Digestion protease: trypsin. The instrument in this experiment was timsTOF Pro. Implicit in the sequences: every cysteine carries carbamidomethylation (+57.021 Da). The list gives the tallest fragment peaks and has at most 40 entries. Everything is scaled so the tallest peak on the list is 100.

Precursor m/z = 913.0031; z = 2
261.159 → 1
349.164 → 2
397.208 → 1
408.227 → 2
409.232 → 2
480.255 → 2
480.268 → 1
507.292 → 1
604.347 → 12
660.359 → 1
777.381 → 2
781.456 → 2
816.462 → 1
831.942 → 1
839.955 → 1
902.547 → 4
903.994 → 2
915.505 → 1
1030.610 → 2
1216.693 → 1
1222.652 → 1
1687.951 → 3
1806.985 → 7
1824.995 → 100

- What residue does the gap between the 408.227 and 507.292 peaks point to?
  The distance between the peaks is 99.065, which fits the residue mass of valine (V), 99.068.

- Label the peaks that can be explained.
  y2 261.159
b4-H2O 349.164
y3 408.227
b5 480.255
y4 507.292
y5 604.347
b8-H2O 777.381
b16++ 839.955
y8 902.547
precursor-H2O++ 903.994
y9 1030.610
y11 1216.693
y16 1687.951
precursor 1824.995

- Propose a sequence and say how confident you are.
  HGATIESVQGLKPVFNK 0.99